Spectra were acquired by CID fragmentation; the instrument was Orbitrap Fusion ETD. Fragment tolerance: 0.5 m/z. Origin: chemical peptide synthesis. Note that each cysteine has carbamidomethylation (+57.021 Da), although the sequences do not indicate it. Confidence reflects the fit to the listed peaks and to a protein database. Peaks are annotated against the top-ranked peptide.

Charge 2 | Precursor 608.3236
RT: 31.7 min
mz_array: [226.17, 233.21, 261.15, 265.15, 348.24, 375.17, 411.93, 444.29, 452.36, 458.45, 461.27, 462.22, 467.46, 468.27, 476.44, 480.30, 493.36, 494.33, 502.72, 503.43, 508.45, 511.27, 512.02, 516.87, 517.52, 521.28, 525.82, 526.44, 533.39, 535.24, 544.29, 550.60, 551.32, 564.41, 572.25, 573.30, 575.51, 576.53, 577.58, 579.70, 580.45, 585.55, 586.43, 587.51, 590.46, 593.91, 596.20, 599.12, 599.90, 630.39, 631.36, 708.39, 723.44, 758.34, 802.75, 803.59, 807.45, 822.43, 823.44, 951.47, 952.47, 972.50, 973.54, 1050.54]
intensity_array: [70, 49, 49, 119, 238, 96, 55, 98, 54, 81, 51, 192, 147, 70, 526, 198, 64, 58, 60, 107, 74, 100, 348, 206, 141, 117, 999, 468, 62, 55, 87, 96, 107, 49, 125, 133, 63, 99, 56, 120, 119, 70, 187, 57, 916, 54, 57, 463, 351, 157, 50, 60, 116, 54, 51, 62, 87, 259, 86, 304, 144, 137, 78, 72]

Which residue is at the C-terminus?
Residue: phenylalanine (F).

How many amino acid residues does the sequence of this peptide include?
Residue count: 10.

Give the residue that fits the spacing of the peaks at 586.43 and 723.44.
Difference 137.01, in line with histidine (H) (residue mass 137.06).

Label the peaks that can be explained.
- b2-H2O+, 226.17
- y2+, 265.15
- b8++, 476.44
- y4+, 493.36
- b9++, 525.82
- b5+, 586.43
- b5+ M+1, 587.51
- parent-H2O++, 599.12
- y5+, 630.39
- y5+ M+1, 631.36
- b6+, 723.44
- y6+, 758.34
- b7+, 822.43
- b7+ M+1, 823.44
- b8+, 951.47
- b8+ M+1, 952.47
- y8+, 972.50
- y8+ M+1, 973.54
- b9+, 1050.54

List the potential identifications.
* DKTIQHVEVF, confident

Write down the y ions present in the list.
y2, y4, y5, y6 and y8.

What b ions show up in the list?
b5, b6, b7, b8 and b9.